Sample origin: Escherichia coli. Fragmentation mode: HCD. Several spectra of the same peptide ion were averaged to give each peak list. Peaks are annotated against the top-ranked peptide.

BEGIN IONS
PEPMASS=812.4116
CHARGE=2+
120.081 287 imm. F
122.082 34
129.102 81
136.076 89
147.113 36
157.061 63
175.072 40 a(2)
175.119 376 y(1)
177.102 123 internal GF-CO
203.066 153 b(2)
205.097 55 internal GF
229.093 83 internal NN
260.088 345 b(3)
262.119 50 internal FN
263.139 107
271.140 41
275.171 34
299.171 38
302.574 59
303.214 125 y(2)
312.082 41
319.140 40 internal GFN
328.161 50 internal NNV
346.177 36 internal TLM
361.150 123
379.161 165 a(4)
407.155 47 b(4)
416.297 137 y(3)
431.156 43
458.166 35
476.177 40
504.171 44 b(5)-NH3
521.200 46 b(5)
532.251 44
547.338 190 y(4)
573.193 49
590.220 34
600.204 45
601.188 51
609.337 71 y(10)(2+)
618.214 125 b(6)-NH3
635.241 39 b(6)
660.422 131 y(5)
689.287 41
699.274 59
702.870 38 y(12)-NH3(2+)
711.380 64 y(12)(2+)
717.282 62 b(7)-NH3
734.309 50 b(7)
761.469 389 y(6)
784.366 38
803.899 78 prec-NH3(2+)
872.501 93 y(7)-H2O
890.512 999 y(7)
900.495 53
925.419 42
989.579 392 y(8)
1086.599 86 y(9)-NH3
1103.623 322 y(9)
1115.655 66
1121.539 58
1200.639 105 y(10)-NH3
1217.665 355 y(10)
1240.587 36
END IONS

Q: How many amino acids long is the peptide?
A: Number of residues: 14.

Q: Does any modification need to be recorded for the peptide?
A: Negative.

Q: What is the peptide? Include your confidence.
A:
* SDGFNNVETLMLKR (confidence 0.99)

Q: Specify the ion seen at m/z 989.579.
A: The ion at m/z 989.579 is y(8), corresponding to the last 8 residues (VETLMLKR), charge 1+.

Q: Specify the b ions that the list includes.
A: b2, b3, b4, b5, b6 and b7.

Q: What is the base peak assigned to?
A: The peak at m/z 890.512 is y(7): the last 7 residues (ETLMLKR), charge 1+.